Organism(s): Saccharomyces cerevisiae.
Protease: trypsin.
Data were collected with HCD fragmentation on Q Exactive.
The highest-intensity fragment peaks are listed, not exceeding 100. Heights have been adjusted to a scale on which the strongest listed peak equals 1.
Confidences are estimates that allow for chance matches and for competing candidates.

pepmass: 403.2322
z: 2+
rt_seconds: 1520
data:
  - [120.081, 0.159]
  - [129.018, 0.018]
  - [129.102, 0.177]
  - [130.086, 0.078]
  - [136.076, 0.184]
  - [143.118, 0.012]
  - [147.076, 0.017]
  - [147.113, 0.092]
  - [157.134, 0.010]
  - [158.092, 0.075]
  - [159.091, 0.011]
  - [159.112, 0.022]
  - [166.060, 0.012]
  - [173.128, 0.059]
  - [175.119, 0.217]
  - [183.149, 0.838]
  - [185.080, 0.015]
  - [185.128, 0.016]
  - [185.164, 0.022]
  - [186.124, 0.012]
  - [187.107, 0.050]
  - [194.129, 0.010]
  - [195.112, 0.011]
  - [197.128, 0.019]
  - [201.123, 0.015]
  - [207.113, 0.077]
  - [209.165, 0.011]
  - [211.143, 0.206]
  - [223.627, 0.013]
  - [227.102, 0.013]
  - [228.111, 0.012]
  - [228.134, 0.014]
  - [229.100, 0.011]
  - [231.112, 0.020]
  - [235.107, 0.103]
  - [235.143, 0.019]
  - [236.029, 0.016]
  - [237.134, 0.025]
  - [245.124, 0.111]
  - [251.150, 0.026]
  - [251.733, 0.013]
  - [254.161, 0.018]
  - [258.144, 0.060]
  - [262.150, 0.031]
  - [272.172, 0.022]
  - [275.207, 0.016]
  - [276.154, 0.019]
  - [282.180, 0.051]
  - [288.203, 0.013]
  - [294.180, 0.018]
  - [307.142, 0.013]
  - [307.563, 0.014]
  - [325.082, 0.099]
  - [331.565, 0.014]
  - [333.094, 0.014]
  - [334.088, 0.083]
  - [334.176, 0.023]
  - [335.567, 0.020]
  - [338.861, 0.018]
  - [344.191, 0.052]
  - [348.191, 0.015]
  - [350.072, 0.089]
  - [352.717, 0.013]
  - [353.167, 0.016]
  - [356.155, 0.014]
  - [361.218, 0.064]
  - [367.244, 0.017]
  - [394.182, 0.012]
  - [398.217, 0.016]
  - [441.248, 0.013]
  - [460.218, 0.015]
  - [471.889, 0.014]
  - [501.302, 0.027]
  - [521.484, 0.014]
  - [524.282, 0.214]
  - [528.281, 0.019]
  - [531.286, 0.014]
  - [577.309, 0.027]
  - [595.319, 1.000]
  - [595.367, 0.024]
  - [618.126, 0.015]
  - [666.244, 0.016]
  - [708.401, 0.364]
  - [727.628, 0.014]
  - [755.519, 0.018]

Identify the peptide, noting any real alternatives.
#1 PIAYVSR (0.99)

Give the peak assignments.
136.076 imm. Y; 157.134 IA-CO internal; 158.092 y1-NH3; 159.112 VS-CO internal; 175.119 y1; 183.149 a2; 185.128 IA internal; 187.107 VS internal; 207.113 AY-CO internal; 211.143 b2; 235.107 AY internal; 245.124 y2-NH3; 262.150 y2; 282.180 b3; 334.176 AYV internal; 344.191 y3-NH3; 348.191 IAY internal; 361.218 y3; 524.282 y4; 577.309 y5-H2O; 595.319 y5; 708.401 y6

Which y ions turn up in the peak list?
y1, y2, y3, y4, y5 and y6.

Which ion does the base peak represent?
What appears at m/z 595.319 is y5, namely the last 5 residues (AYVSR), charge 1+.

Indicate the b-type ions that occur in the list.
b2 and b3.

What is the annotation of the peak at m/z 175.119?
At m/z 175.119 the ion is y1, which denotes the last residue (R), charge 1+.